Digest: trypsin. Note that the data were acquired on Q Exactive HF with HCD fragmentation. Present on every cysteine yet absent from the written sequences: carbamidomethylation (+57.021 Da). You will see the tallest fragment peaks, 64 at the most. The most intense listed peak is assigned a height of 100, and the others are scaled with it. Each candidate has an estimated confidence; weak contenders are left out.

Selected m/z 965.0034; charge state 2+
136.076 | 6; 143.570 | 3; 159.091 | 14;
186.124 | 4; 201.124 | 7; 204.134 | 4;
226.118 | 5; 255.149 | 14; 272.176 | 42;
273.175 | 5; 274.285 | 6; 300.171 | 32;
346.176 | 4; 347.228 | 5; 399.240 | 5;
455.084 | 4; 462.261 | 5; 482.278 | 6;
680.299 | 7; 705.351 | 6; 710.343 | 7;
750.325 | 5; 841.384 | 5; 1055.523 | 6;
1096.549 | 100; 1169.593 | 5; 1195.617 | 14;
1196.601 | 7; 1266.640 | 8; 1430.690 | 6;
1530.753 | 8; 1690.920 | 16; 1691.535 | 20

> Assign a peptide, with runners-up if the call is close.
* WLVTYAVPFFGWDSLK | 99%

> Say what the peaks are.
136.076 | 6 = immonium Y; 143.570 | 3 = unknown; 159.091 | 14 = immonium W;
186.124 | 4 = unknown; 201.124 | 7 = internal VT; 204.134 | 4 = unknown;
226.118 | 5 = unknown; 255.149 | 14 = unknown; 272.176 | 42 = a2+;
273.175 | 5 = unknown; 274.285 | 6 = unknown; 300.171 | 32 = b2+;
346.176 | 4 = unknown; 347.228 | 5 = y3+; 399.240 | 5 = b3+;
455.084 | 4 = unknown; 462.261 | 5 = y4+; 482.278 | 6 = b4-H2O+;
680.299 | 7 = unknown; 705.351 | 6 = y6+; 710.343 | 7 = unknown;
750.325 | 5 = internal PFFGWD; 841.384 | 5 = unknown; 1055.523 | 6 = unknown;
1096.549 | 100 = y9+; 1169.593 | 5 = unknown; 1195.617 | 14 = y10+;
1196.601 | 7 = unknown; 1266.640 | 8 = y11+; 1430.690 | 6 = unknown;
1530.753 | 8 = y13+; 1690.920 | 16 = unknown; 1691.535 | 20 = unknown

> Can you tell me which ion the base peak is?
The ion y9+ gives the peak at m/z 1096.549; it corresponds to the last 9 residues (PFFGWDSLK), charge 1+.

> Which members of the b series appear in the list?
b2 and b3.